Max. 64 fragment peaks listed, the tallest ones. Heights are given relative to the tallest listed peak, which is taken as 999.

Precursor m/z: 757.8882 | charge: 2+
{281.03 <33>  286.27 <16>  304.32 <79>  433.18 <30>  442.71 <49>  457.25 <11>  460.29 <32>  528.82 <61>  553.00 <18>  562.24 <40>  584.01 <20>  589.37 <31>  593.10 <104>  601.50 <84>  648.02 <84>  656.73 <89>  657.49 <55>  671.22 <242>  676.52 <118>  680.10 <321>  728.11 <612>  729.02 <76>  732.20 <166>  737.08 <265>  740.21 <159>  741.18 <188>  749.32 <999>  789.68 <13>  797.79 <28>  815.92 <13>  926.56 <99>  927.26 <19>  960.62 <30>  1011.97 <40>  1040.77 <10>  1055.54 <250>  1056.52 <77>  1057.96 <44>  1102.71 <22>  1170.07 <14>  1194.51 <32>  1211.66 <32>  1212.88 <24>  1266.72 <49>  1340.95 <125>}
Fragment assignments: y2 +ER (304.32), y3 +R (460.29), y4 +E (589.37), y9 2+ (601.50), b7 (797.79), b8 +E (926.56), b9 +E (1055.54), b10 +R (1211.66), b11 +E (1340.95), b11 2+ (671.22), parent-H2O 2+ (749.32), b9 isotope (1056.52)
Peptide call: LAEQQRAEERER
Estimated confidence: 0.99
Mods: none
Formula: C60H103N23O23
Calculated mass: 1513.7597 Da
Explained intensity: 42%
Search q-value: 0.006
Species: Homo sapiens
Measured neutral mass: 1513.762 Da
Residues whose order the peaks leave open: L1-E3, Q4-A7

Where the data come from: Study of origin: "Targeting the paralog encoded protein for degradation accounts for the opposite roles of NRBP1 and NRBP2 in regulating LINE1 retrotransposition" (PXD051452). Source organism: Homo sapiens. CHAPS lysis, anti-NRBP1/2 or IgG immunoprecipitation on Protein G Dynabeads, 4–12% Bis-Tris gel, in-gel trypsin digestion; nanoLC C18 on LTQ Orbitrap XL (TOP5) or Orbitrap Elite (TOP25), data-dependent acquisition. Sample conditions: strain: MCF-7; material: cells; extract: immunoprecipitate, in-gel trypsin digest. Digested with trypsin. Expect fragment mass errors of up to 0.5 m/z.